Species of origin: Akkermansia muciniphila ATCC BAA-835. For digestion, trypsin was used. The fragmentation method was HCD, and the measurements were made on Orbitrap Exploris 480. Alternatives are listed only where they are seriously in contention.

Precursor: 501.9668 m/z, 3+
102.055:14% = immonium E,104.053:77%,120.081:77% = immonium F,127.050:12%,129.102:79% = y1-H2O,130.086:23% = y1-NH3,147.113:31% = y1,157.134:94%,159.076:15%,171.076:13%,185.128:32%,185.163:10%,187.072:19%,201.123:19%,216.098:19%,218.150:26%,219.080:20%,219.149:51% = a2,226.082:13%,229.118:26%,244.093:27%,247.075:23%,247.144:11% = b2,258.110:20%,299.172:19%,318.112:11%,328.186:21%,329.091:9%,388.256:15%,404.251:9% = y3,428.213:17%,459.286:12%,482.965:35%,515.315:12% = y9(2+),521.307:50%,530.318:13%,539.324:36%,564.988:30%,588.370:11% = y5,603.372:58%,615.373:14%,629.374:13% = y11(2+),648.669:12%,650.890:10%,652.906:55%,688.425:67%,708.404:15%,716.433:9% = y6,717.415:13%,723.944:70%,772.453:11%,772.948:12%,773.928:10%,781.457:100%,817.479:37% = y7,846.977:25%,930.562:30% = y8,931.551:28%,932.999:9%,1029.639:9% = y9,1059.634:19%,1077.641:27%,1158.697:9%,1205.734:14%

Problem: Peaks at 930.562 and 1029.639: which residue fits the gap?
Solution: Gap: 99.077 | Match: valine (V) | Residue mass: 99.068

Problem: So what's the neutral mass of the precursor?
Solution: Take the m/z, subtract 1.00728, multiply what remains by 3, and you get 1502.879 Da.

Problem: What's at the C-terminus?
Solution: That is lysine (K).

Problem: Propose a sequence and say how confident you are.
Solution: {"FVDLVITQAIKEK": "confident"}
Likely interfering peptide: ALNECNGDMDAAVKYLREKGIAK (5+), giving b2 185.128, y2 218.150, b3 299.172, y4 388.256, b4 428.213, y9 1077.641, y10 1205.734